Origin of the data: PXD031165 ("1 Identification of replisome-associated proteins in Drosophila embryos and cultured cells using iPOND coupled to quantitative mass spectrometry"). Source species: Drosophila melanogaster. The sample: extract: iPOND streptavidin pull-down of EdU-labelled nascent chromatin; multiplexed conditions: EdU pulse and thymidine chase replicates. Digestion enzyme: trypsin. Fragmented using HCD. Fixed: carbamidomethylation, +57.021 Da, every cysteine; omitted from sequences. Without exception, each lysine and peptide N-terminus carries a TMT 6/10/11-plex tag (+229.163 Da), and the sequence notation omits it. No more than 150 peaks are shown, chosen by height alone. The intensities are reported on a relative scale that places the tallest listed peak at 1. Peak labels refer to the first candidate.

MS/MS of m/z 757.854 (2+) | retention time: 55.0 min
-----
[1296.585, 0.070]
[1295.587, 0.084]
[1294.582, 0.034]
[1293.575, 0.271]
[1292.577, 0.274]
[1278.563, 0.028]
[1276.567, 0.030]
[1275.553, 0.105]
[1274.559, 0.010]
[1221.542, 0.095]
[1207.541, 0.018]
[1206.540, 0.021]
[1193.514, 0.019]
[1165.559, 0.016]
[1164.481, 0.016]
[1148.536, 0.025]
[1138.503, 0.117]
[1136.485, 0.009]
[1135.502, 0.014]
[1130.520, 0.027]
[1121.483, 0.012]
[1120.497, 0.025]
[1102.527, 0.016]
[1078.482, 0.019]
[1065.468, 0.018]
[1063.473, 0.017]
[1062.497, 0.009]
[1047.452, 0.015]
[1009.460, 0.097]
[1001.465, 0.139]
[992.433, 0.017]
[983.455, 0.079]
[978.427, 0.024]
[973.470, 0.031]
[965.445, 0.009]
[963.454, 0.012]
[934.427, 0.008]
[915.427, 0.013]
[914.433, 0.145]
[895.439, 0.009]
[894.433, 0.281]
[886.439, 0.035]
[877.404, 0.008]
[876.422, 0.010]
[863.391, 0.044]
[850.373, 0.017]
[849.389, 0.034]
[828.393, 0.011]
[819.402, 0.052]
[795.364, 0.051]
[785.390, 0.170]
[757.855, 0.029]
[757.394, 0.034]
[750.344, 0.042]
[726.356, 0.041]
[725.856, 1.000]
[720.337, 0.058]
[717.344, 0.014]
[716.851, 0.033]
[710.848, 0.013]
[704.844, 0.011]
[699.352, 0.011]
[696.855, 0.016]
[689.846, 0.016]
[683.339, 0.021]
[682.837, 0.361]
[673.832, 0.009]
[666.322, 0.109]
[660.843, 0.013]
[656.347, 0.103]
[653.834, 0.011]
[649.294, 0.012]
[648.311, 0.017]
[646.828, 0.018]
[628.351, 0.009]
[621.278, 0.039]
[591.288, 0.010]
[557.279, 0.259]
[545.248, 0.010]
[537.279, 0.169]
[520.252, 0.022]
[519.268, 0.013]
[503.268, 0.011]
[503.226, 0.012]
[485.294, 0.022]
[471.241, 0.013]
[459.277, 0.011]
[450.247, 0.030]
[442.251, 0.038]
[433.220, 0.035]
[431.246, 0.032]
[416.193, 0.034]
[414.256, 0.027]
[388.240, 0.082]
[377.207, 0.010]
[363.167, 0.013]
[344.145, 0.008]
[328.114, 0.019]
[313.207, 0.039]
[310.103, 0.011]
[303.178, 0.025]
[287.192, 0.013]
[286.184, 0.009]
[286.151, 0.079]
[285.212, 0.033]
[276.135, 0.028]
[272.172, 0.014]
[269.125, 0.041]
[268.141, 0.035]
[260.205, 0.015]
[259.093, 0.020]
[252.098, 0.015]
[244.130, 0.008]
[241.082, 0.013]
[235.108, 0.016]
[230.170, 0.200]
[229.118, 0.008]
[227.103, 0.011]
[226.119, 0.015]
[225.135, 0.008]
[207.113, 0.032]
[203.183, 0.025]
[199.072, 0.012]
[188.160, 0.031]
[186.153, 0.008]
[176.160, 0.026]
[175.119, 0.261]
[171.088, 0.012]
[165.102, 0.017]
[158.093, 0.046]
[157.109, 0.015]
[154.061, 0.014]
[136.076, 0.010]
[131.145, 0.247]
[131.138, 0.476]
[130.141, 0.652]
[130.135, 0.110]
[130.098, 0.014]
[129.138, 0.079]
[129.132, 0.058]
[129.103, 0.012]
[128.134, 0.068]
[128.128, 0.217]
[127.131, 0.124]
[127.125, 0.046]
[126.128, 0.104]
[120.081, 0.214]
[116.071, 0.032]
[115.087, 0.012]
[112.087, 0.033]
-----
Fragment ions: 175.119 -> y1 +R; 303.178 -> y2 +Q; 450.247 -> y3 +F; 537.279 -> y4 +S; 666.322 -> y5 +E; 795.364 -> y6 +E; 894.433 -> y7 +V; 1009.460 -> y8 +D; 1138.503 -> y9 +E; 377.207 -> b1 +M[+15.9949]; 621.278 -> b3 +ED; 849.389 -> b5 +VE; 978.427 -> b6 +E; 1065.468 -> b7 +S; 157.109 -> y1-H2O; 158.093 -> y1-NH3; 286.151 -> y2-NH3; 433.220 -> y3-NH3; 519.268 -> y4-H2O; 520.252 -> y4-NH3; 648.311 -> y5-H2O; 649.294 -> y5-NH3; 876.422 -> y7-H2O; 877.404 -> y7-NH3; 992.433 -> y8-NH3; 1120.497 -> y9-H2O; 1121.483 -> y9-NH3; 442.251 -> b2-CH4SO; 557.279 -> b3-CH4SO; 656.347 -> b4-CH4SO; 785.390 -> b5-CH4SO; 914.433 -> b6-CH4SO; 1001.465 -> b7-CH4SO; 1047.452 -> b7-H2O; 1148.536 -> b8-CH4SO; 725.856 -> precursor-CH4SO++; 757.855 -> precursor++; 344.145 -> internal EDV; 363.167 -> internal SFQ; 112.087 -> imm. R-NH3; 120.081 -> imm. F; 230.170 -> cleaved tag; 126.128 -> tag reporter; 127.125 -> tag reporter; 127.131 -> tag reporter; 128.128 -> tag reporter; 128.134 -> tag reporter; 129.132 -> tag reporter; 129.138 -> tag reporter; 130.135 -> tag reporter; 130.141 -> tag reporter; 131.138 -> tag reporter; 131.145 -> tag reporter; 726.356 -> precursor-CH4SO++ 13C; 895.439 -> y7 13C
Plausible peptides:
  M[+15.9949]EDVEESFQR | almost certain
Mods: oxidation on M1; Formula: C60[13C]4H100N15[15N]O24S; Calculated monoisotopic mass: 1513.6922 Da; Explained intensity: 67%; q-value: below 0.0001; Protein: Pyruvate carboxylase (Pcb, Q0E9E2); Organism: Drosophila melanogaster; Precursor neutral mass: 1513.693 Da; Order not fixed by the main ion series: none